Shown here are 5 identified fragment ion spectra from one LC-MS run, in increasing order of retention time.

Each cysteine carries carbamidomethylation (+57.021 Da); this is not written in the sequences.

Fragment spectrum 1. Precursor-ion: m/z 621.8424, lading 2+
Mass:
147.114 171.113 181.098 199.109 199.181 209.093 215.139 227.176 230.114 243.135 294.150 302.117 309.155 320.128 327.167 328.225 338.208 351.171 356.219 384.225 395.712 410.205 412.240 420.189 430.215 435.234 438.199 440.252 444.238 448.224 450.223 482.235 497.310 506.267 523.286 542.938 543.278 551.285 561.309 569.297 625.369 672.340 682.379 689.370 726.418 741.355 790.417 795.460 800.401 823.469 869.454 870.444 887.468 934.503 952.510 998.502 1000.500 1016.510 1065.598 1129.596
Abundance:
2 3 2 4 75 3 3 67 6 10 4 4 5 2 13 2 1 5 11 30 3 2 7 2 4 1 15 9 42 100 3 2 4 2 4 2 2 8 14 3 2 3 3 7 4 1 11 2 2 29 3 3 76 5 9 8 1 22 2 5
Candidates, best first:
1. ILEPTQIPGM[Oxidation]K: 99%
Modified residues: oxidation on M10
Formula: C55H95N13O17S
Calculated monoisotopic mass: 1241.6690 Da
Mass error: +1.0 ppm
Intensity explained: 91%
Bonds covered: 10 of 10
Neutral mass: 1241.670 Da
Residues whose order the peaks leave open: none
Matched peaks: {"147.11": "y1", "171.11": "int. PT-CO", "181.10": "int. PT-H2O", "199.11": "int. PT", "199.18": "a2", "215.14": "int. LE-CO", "227.18": "b2", "230.11": "int. TQ", "243.14": "int. LE", "294.15": "y2", "302.12": "int. PGM[Oxidation]", "309.16": "int. PTQ-H2O", "327.17": "int. PTQ", "328.23": "a3", "338.21": "b3-H2O", "351.17": "y3", "356.22": "b3", "384.23": "y4-CH4SO", "395.71": "y7^2+", "412.24": "y8-CH4SO^2+", "430.22": "y4-H2O", "435.23": "y8-H2O^2+", "440.25": "int. PTQI", "444.24": "y8^2+", "448.22": "y4", "497.31": "y5-CH4SO", "561.31": "y5", "625.37": "y6-CH4SO", "672.34": "y6-NH3", "682.38": "b6", "689.37": "y6", "726.42": "y7-CH4SO", "790.42": "y7", "795.46": "b7", "823.47": "y8-CH4SO", "869.45": "y8-H2O", "870.44": "y8-NH3", "887.47": "y8", "952.51": "y9-CH4SO", "998.50": "y9-H2O", "1016.51": "y9", "1065.60": "y10-CH4SO", "1129.60": "y10"}

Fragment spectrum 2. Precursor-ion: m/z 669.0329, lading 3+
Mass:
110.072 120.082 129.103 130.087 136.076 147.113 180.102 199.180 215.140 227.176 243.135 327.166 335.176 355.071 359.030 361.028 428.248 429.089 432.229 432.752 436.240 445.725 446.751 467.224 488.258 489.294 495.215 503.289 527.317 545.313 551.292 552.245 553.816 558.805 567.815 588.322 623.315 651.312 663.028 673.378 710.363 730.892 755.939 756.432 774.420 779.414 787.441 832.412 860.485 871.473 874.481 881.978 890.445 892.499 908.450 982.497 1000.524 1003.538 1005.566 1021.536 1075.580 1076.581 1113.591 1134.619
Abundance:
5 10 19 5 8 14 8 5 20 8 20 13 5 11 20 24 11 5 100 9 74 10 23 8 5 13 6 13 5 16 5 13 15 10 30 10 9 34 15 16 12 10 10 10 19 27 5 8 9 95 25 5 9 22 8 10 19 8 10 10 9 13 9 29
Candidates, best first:
1. LEDHGVKILEPTQIPGMK: 99%
Modified residues: none
Formula: C89H149N23O27S
Calculated monoisotopic mass: 2004.0714 Da
Mass error: +2.7 ppm
Intensity explained: 75%
Bonds covered: 14 of 17
Neutral mass: 2004.077 Da
Residues whose order the peaks leave open: L1-E2, D3-H4, G16-M17
Matched peaks: {"110.07": "H immonium", "129.10": "y1-H2O", "130.09": "y1-NH3", "147.11": "y1", "199.18": "int. IL-CO", "215.14": "a2", "227.18": "int. IL", "243.14": "b2", "327.17": "int. PTQ", "335.18": "y3", "432.23": "y4", "436.24": "y8^2+", "446.75": "b8^2+", "467.22": "a4", "495.22": "b4", "503.29": "b9^2+", "545.31": "y5", "552.25": "b5", "558.81": "b10-H2O^2+", "567.82": "b10^2+", "588.32": "y16^3+", "623.32": "a6", "651.31": "b6", "663.03": "precursor-H2O^3+", "673.38": "y6", "730.89": "b13^2+", "755.94": "y14^2+", "774.42": "y7", "779.41": "b7", "787.44": "b14^2+", "871.47": "y8", "874.48": "b8-H2O", "881.98": "y16^2+", "892.50": "b8", "982.50": "y9-H2O", "1000.52": "y9", "1005.57": "b9", "1113.59": "y10", "1134.62": "b10"}

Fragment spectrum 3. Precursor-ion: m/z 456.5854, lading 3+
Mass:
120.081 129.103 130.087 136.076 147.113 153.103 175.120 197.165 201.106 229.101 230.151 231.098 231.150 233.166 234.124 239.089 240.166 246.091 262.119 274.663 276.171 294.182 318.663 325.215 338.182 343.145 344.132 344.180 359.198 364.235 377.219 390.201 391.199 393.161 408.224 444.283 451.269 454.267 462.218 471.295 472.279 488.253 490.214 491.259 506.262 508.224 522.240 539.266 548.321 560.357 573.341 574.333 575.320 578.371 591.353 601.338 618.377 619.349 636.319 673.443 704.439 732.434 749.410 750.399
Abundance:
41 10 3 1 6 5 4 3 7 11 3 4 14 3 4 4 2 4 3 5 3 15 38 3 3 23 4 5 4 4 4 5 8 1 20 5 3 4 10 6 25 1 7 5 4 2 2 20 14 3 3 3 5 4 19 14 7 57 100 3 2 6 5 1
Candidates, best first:
1. KTQ[Deamidated]IFLPMNFK: 99%
Modified residues: deamidation on Q3
Formula: C65H102N14O16S
Calculated monoisotopic mass: 1366.7319 Da
Mass error: +1.8 ppm
Intensity explained: 79%
Bonds covered: 8 of 10
Neutral mass: 1366.734 Da
Residues whose order the peaks leave open: K1-T2, Q3-I4
Matched peaks: {"120.08": "F immonium", "129.10": "y1-H2O", "130.09": "y1-NH3", "147.11": "y1", "201.11": "int. PM-CO", "229.10": "int. PM", "230.15": "b2", "231.10": "int. TQ[Deamidated]", "234.12": "int. NF-CO", "246.09": "int. MN", "262.12": "int. NF", "276.17": "y2-H2O", "294.18": "y2", "318.66": "y5^2+", "343.15": "int. PMN", "344.18": "int. TQ[Deamidated]I", "390.20": "int. Q[Deamidated]IF", "391.20": "y3-NH3", "393.16": "int. MNF", "408.22": "y3", "444.28": "a4", "454.27": "b4-H2O", "471.30": "int. IFLP", "472.28": "b4", "490.21": "int. PMNF", "522.24": "y4-NH3", "539.27": "y4", "591.35": "a5", "601.34": "b5-H2O", "619.35": "b5", "636.32": "y5", "704.44": "a6", "732.43": "b6", "749.41": "y6"}

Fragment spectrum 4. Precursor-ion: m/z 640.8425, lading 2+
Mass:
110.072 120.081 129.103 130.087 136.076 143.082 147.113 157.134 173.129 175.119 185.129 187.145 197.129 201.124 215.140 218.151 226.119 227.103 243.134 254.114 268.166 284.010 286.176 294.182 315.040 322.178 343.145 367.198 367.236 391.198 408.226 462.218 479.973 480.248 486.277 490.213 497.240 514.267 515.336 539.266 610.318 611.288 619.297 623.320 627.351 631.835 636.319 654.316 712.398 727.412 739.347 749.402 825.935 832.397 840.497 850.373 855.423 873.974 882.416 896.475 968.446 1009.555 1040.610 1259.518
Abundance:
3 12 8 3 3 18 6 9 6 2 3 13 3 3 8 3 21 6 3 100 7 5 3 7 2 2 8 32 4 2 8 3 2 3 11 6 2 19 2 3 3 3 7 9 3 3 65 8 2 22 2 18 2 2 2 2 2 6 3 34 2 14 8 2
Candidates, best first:
1. [Acetyl]-TQIFLPMNFK: 99%
Modified residues: acetylation on the N-terminus
Formula: C61H93N13O15S
Calculated monoisotopic mass: 1279.6635 Da
Mass error: +5.4 ppm
Intensity explained: 61%
Bonds covered: 8 of 9
Neutral mass: 1279.670 Da
Residues whose order the peaks leave open: T1-Q2
Matched peaks: {"120.08": "F immonium", "129.10": "y1-H2O", "130.09": "y1-NH3", "147.11": "y1", "254.11": "b2-H2O", "294.18": "y2", "343.15": "int. PMN", "367.20": "b3-H2O", "391.20": "y3-NH3", "408.23": "y3", "490.21": "int. PMNF", "514.27": "b4-H2O", "539.27": "y4", "619.30": "y5-NH3", "627.35": "b5-H2O", "631.84": "precursor-H2O^2+", "636.32": "y5", "749.40": "y6", "896.48": "y7", "1009.56": "y8"}

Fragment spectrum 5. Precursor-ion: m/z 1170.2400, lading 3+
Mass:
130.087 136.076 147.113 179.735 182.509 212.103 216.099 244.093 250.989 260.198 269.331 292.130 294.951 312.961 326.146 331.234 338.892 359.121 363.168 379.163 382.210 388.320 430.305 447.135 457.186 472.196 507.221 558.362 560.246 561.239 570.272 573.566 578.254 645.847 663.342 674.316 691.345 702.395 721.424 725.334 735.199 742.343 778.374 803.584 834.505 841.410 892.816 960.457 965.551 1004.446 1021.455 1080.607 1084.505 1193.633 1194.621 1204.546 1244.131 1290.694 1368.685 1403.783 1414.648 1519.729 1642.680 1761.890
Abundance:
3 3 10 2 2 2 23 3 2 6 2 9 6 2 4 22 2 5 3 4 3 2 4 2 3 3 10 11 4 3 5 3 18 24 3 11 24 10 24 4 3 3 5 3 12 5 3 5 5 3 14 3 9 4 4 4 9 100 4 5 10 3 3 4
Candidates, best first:
1. SQYQALSQDPNSLSNLDQDLPNNMIYQVAIK selected as M+1: 85%
Modified residues: none
Formula: C151H239N41O53S
Calculated monoisotopic mass: 3506.6988 Da
Intensity explained: 82%
Bonds covered: 20 of 30
Neutral mass: 3507.698 Da (M+1 peak)
Residues whose order the peaks leave open: S1-Q2, Q8-D9, P10-S14, N15-L16, D17-D19
Matched peaks: {"130.09": "y1-NH3", "136.08": "Y immonium", "147.11": "y1", "212.10": "int. PN", "216.10": "b2", "244.09": "int. QD", "260.20": "y2", "292.13": "int. QY", "326.15": "int. PNN", "331.23": "y3", "359.12": "int. DQD", "363.17": "int. YQA", "379.16": "b3", "430.31": "y4", "457.19": "int. PNNM", "507.22": "b4", "558.36": "y5", "560.25": "b5-H2O", "561.24": "b5-NH3", "570.27": "int. PNNMI", "578.25": "b5", "645.85": "y11^2+", "674.32": "b6-NH3", "691.35": "b6", "702.40": "y12^2+", "721.42": "y6", "778.37": "b7", "834.51": "y7", "965.55": "y8", "1004.45": "b9-NH3", "1021.46": "b9", "1193.63": "y10", "1244.13": "y22^2+", "1290.69": "y11", "1403.78": "y12", "1414.65": "b13-H2O", "1519.73": "b14", "1761.89": "y15"}

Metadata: Organism of origin: Homo sapiens. Digestion of the proteins employed trypsin. Precursors were fragmented using HCD.